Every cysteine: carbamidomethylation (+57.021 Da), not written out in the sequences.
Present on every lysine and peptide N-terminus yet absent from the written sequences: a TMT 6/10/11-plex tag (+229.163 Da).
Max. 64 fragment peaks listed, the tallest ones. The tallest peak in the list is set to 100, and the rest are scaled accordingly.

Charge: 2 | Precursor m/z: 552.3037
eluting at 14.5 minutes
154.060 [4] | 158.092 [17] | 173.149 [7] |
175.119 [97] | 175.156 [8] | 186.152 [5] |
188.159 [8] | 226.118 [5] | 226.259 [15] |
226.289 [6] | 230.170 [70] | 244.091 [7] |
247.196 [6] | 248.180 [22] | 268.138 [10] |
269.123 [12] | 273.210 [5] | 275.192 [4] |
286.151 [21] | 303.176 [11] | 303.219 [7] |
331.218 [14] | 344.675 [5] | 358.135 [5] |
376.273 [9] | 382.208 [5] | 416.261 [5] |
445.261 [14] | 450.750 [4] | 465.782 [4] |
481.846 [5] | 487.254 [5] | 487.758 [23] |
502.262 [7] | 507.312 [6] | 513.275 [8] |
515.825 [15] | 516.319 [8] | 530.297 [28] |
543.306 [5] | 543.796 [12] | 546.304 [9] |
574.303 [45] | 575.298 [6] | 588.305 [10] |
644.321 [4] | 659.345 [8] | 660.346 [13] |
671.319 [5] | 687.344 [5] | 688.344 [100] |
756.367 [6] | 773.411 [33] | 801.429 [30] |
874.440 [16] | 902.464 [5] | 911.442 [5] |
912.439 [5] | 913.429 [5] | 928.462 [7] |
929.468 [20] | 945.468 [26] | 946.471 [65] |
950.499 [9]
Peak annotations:
y1 +R: 175.12
y2 +Q: 303.18
y3 +I: 416.26
y5 +EN: 659.35
b1 +T: 331.22
b2 +N: 445.26
b3 +E: 574.30
b4 +N: 688.34
b5 +I: 801.43
y1-17: 158.09
y2-17: 286.15
y4-17: 513.28
y6-17: 756.37
b4-17: 671.32
a1: 303.22
a3: 546.30
a4: 660.35
internal-NE: 244.09
internal-NEN: 358.14
intact tag: 230.17
Ranked matches: {"TNENIQR": "99%"}
Calculated mass: 1102.5934 Da | Mass error: -0.5 ppm | Explained intensity: 51% | Protein's organism: Homo sapiens | Measured neutral mass: 1102.593 Da | Order taken from the database: none

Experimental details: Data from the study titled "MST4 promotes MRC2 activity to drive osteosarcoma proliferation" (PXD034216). The biological material was derived from Homo sapiens. Sample details: strain: SaOS-2; material: osteosarcoma cells; tmt mix: MST4 overexpression and empty vector control, three replicates each. Proteins were proteolysed with trypsin. Peptides were fragmented with HCD and the spectra were recorded on Orbitrap Fusion.